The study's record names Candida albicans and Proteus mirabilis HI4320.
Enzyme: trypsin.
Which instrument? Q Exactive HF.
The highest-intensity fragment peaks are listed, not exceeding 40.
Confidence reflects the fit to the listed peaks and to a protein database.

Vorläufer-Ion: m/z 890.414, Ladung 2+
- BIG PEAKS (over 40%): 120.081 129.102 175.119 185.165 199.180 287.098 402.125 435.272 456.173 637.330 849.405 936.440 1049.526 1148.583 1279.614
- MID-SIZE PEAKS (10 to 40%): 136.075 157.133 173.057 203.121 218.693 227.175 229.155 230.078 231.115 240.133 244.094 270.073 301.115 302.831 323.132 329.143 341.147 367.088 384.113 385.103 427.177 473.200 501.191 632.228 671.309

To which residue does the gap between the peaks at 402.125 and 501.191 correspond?
A residue mass of 99.068, that of valine (V), matches the observed gap of 99.066.

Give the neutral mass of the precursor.
Neutral mass = 2 × (m/z − 1.00728) = 1778.813 Da.

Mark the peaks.
y_1 +R at 175.119; y_3 +FL at 435.272; y_5 +SD at 637.330; y_7 +PD at 849.405; y_8 +S at 936.440; y_9 +L at 1049.526; y_10 +V at 1148.583; y_11 +M at 1279.614; b_2 +DG at 173.057; b_3 +N at 287.098; b_4 +D at 402.125; b_5 +V at 501.191; b_6 +M at 632.228; b_3-17 at 270.073; b_4-18 at 384.113; b_4-17 at 385.103; a_5 at 473.200; VM-28 internal at 203.121; ND internal at 230.078; VM internal at 231.115; NDV internal at 329.143; imm F at 120.081

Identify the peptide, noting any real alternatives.
DGNDVMVLSPDSDFLR
Reliability: 0.99

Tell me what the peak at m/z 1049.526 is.
You are looking at y_9 at m/z 1049.526, which corresponds to the last 9 residues (LSPDSDFLR), charge 1+.

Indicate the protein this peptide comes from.
Protein HflC (hflC, B4F269, Proteus mirabilis), residues 306 to 321.

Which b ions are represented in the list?
b2, b3, b4, b5 and b6.

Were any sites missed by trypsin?
Missed sites: 0.